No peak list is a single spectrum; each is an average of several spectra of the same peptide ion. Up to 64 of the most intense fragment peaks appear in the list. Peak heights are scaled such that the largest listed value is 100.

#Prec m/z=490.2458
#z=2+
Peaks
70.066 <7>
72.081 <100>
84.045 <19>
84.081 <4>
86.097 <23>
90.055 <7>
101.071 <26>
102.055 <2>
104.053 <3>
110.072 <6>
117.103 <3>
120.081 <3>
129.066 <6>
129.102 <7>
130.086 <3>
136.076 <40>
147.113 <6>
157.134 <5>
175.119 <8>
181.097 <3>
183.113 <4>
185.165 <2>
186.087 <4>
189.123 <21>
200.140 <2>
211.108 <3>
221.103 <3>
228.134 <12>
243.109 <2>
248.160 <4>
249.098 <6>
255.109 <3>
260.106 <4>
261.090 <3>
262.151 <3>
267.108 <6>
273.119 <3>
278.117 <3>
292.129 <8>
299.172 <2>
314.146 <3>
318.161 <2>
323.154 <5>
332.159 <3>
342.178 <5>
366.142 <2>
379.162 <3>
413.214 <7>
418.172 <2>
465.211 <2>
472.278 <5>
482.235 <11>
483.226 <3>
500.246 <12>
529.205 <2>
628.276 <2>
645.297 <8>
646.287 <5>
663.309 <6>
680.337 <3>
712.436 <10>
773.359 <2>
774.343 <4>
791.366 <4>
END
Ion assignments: 72.08 Imm-V, 84.05 Imm-Q-NH3, 90.06 y1+, 101.07 Imm-Q, 136.08 Imm-Y, 186.09 internal-NA, 189.12 y2+, 200.14 a2+, 211.11 b2-NH3+, 228.13 b2+, 243.11 internal-QN, 255.11 internal-NAS-H2O, 273.12 internal-NAS, 292.13 internal-YQ, 299.17 y3-H2O+, 314.15 internal-QNA, 342.18 b3+, 379.16 internal-SYQ, 413.21 b4+, 482.24 b5-H2O+, 500.25 b5+, 645.30 b6-H2O+, 646.29 b6-NH3+, 663.31 b6+, 773.36 b7-H2O+, 774.34 b7-NH3+, 791.37 b7+
Best match: VQNASYQVA
Reliability: near certain, 99%
Could also be: nothing close
Monoisotopic mass: 978.4771 Da
Matched intensity: 66%
Cleavages seen: 7 of 8

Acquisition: The analysed material came from Escherichia coli. Fragmentation used: HCD.